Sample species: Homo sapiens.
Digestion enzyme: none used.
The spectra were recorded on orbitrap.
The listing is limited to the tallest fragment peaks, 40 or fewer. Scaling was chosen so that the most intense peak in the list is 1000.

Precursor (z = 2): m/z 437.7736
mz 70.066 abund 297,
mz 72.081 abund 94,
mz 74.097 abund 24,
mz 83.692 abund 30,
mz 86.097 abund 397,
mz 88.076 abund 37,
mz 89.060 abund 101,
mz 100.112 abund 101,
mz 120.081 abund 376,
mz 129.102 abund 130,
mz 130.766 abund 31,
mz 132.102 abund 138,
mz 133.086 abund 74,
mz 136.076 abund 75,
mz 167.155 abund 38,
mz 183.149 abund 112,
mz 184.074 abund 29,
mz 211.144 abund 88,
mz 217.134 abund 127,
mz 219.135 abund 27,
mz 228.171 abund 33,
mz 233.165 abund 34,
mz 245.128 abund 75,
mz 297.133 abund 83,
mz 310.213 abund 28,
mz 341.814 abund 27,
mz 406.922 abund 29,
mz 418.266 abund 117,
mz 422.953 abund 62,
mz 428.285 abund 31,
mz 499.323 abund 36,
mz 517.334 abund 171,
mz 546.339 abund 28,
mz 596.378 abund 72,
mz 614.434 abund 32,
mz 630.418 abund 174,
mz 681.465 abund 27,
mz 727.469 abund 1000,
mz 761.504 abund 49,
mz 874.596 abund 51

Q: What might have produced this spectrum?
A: FPLVKSAL
ID confidence: 99%

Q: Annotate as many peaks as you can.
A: 132.102 -> y1 | 418.266 -> y4 | 517.334 -> y5 | 630.418 -> y6 | 727.469 -> y7 | 245.128 -> b2 | 499.323 -> y5-H2O | 217.134 -> a2 | 183.149 -> internal PL-CO | 211.144 -> internal PL | 228.171 -> internal VK | 310.213 -> internal PLV | 428.285 -> internal LVKS | 596.378 -> internal PLVKSA | 70.066 -> immonium P | 72.081 -> immonium V | 86.097 -> immonium L/I | 120.081 -> immonium F

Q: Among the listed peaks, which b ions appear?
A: b2.

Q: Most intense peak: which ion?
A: m/z 727.469 represents y7, namely the last 7 residues (PLVKSAL), charge 1+.

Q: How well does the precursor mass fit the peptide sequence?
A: The m/z should be 437.7735 in theory, so the error is +0.3 ppm.

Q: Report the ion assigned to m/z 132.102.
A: At m/z 132.102: y1, corresponding to the last residue (L), charge 1+.